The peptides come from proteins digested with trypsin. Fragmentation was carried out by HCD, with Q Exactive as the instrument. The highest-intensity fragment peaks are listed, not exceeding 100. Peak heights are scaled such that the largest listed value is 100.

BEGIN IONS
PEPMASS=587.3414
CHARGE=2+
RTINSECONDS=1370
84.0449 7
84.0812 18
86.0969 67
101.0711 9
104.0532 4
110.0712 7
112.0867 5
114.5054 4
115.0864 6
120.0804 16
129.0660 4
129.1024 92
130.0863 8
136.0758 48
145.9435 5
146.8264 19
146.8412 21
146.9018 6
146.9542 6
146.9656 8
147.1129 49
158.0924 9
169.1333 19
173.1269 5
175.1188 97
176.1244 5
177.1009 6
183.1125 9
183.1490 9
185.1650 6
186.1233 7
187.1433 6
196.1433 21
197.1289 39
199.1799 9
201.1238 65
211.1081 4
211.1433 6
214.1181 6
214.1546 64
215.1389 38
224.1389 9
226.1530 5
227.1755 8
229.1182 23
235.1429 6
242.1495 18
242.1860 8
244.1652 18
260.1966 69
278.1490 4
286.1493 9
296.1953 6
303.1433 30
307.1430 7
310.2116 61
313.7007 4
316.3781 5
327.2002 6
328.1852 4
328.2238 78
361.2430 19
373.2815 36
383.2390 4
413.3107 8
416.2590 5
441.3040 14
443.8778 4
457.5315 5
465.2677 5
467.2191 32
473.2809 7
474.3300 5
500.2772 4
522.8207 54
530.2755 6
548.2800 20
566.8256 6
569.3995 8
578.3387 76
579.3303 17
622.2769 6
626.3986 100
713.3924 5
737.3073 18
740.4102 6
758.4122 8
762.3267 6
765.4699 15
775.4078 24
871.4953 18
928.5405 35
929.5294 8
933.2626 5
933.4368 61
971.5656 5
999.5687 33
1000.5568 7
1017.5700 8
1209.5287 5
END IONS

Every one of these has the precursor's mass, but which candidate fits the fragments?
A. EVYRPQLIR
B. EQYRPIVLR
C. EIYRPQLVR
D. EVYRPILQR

D, which is EVYRPILQR.

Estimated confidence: 95%
Marked peaks: 626.3986 = y(5), 175.1188 = y(1), 578.3387 = precursor-H2O++, 86.0969 = immonium L/I, 201.1238 = a(2), 522.8207 = y(8)++, 136.0758 = immonium Y, 928.5405 = y(7)-NH3, 999.5687 = b(8), 229.1182 = b(2), 548.2800 = b(4), 871.4953 = b(7), 765.4699 = y(6)-NH3, 158.0924 = y(1)-NH3, 286.1493 = y(2)-NH3, 101.0711 = immonium Q, 758.4122 = b(6), 84.0449 = immonium E-H2O, 473.2809 = y(7)++, 530.2755 = b(4)-H2O, 740.4102 = b(6)-H2O, 112.0867 = immonium R-NH3, 971.5656 = a(8), 416.2590 = y(3), 176.1244 = y(1) isotope, 313.7007 = y(5)++, 211.1081 = b(2)-H2O, 500.2772 = b(8)++, 383.2390 = y(6)-NH3++